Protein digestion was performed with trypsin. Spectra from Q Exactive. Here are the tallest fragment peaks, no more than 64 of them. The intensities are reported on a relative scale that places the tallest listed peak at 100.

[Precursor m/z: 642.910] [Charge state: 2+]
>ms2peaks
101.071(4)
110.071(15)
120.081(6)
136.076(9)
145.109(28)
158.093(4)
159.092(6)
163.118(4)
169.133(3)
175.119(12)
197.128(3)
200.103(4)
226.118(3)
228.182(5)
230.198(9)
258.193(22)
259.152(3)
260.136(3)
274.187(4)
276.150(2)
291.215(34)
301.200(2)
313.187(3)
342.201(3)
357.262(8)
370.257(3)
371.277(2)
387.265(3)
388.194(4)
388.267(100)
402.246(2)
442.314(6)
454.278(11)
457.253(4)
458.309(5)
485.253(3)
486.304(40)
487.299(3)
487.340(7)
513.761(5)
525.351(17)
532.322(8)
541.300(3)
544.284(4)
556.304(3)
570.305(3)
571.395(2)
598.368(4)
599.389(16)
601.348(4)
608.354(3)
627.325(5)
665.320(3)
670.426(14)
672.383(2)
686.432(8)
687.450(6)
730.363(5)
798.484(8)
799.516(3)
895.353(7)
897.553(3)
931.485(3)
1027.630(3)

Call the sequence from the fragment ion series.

The 2+ precursor at m/z 642.910 corresponds to a neutral mass of 1283.805 Da.

Here is the y series, read from the C-terminus and starting from water plus a proton (19.018):
y1 291.215: +272.197 = K(+144.10)
y2 388.267: +97.052 = P
y3 487.340: +99.073 = V
y5 686.432: +199.092 = a gap consistent with A + Q
y6 799.516: +113.084 = L/I
y8 1027.630: +228.114 = a gap consistent with D + L/I, or E + V
MH+ minus the last y ion: 257.18 = L/I with the terminal +144.10

b ladder, starting at 1.007 for a proton, read from the N-terminus:
b1 258.193: +257.186 = L/I with the terminal +144.10
b2 357.262: +99.069 = V
b3 486.304: +129.042 = E
b4 599.389: +113.085 = L/I
b5 670.426: +71.037 = A
b6 798.484: +128.058 = Q
b7 897.553: +99.069 = V
Subtracting water and the last b ion from MH+: 369.25 = a gap consistent with K(+144.10) + P

matched_peptide = [+144.1021]-LVEIAQVPK[+144.1021]; calculated_mass = 1283.806 Da. Caveat: nothing in these steps tells L from I.

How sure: high
Fragment assignments:
immonium Q 101.071
whole tag 145.109
internal VP-CO 169.133
internal VP 197.128
internal AQ 200.103
a1 230.198
b1 258.193
y1-NH3 274.187
y1 291.215
internal IAQ 313.187
internal VEI 342.201
b2 357.262
y2-H2O 370.257
y2 388.267
a3 458.309
b3 486.304
y3 487.340
a4 571.395
y4-NH3 598.368
b4 599.389
b5 670.426
y5 686.432
b6 798.484
y6 799.516
b7 897.553
y8 1027.630